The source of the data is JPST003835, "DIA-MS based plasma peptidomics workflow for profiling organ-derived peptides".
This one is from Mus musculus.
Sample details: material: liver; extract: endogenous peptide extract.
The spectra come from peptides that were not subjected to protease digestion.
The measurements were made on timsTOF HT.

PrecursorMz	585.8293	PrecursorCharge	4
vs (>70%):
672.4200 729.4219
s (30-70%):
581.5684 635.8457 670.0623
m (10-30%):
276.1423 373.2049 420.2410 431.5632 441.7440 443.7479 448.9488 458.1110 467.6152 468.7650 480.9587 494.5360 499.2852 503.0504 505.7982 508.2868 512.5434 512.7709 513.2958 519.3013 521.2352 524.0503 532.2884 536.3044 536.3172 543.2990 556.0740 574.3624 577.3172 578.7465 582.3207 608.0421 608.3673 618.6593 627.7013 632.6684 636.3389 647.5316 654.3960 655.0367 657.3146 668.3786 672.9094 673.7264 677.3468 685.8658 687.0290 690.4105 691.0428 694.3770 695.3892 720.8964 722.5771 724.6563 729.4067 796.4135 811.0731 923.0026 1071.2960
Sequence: EKRPKNFGIGQDIQPKRDLT [90%]
Mods: none
Precursor error: +7.3 ppm
Intensity explained: 23%
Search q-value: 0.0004
Protein match: Large ribosomal subunit protein eL8 (Rpl7a, P12970)
Location: 33-52
Neutral mass: 2339.288 Da
Fragment matches: y6 at 729.4219, y11(2+) at 635.8457, precursor-NH3(4+) at 581.5684, b12-NH3(2+) at 677.3468, b12(2+) at 685.8658, b7-H2O(2+) at 441.7440, y13(2+) at 720.8964, y7-H2O(2+) at 420.2410, y9(2+) at 543.2990